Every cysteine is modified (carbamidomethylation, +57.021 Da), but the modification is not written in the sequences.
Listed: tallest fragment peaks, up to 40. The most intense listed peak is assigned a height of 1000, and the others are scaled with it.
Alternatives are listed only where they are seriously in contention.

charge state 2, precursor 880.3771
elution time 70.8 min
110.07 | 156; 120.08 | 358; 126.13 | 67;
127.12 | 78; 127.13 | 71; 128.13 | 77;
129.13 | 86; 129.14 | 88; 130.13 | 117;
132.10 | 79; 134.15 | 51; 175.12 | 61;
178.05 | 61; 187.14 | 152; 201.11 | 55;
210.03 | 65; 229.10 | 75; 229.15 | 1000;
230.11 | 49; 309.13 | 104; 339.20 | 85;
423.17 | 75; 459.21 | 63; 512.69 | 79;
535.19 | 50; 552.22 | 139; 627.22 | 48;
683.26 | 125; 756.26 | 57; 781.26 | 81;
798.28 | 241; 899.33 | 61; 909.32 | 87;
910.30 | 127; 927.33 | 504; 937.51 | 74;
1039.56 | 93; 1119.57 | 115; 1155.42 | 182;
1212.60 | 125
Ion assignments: 132.10 (y1), 229.15 (y2), 309.13 (b3), 423.17 (b4), 552.22 (b5), 683.26 (b6), 798.28 (b7), 927.33 (b8), 512.69 (b9++), 1155.42 (b10), 339.20 (y3-H2O), 535.19 (b5-NH3), 781.26 (b7-NH3), 909.32 (b8-H2O), 910.30 (b8-NH3), 899.33 (a8), 201.11 (int(PM-CO)), 229.10 (int(PM)), 230.11 (int(TQ)), 110.07 (Imm-H), 120.08 (Imm-F)
Likeliest peptide: NGHNEMDEPMFTQPL
Confidence: confident, 99%
Chemical formula: C74H110N20O26S2; Calculated mass: 1758.7342 Da; Cleavages seen: 10 of 14; Organism: Mus musculus; Precursor neutral mass: 1758.740 Da; Peptide ends: one end was not made by the enzyme

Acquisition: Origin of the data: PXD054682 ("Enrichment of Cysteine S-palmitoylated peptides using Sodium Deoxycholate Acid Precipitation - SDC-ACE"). The study's record names Acyrthosiphon pisum and Mus musculus. Sample details: material: tissue membrane protein fraction (pooled TMT mix of six tissues); tmt channels: kidney, heart, brain, liver, brown adipose tissue, white adipose tissue (2 replicates each), tissue mixture; extract: SDC-ACE enriched de-palmitoylated peptides; method: TMTpro labelling, high pH RP fractionation, Orbitrap Exploris 480, HCD; fraction: high pH fraction 02. The digest was prepared with trypsin. The technique used to fragment the peptides was HCD.